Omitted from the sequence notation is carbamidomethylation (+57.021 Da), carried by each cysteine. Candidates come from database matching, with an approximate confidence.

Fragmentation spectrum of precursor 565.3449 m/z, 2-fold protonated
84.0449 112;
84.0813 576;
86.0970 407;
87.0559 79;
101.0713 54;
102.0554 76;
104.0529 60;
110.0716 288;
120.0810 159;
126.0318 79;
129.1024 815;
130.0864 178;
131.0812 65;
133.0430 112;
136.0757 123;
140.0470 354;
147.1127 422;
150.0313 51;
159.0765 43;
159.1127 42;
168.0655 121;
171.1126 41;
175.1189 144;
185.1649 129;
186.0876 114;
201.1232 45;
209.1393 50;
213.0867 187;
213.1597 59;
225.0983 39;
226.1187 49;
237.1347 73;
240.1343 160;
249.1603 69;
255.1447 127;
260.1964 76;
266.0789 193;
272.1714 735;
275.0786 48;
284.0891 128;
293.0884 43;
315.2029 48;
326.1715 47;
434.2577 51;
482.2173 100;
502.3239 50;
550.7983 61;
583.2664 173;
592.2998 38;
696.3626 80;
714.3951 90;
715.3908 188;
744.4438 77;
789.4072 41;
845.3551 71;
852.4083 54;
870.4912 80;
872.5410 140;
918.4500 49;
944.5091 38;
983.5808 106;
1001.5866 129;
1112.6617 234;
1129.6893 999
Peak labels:
mz,ion
147.1127,y1 +K
260.1964,y2 +L
502.3239,y4 +EL
744.4438,y6 +IE
872.5410,y7 +K
1001.5866,y8 +E
870.4912,b7
983.5808,b8 +L
129.1024,y1-18
130.0864,y1-17
240.1343,b2-18
84.0449,E-18 immonium
84.0813,K-17 immonium
86.0970,L/I immonium
102.0554,E immonium
Candidate sequences: {"KEKIEELLK": "very high"}
PTMs: none
Monoisotopic mass: 1128.6754 Da
Bonds covered: 6 of 8
Neutral mass: 1128.675 Da
Order not fixed by the main ion series: I4-E5, E6-L7

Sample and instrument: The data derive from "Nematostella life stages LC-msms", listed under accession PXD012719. The sample is from Nematostella vectensis. The peptides come from proteins digested with trypsin. Data were collected on Q Exactive. Where isotope peaks gave a fragment's charge, it was converted to its singly charged m/z.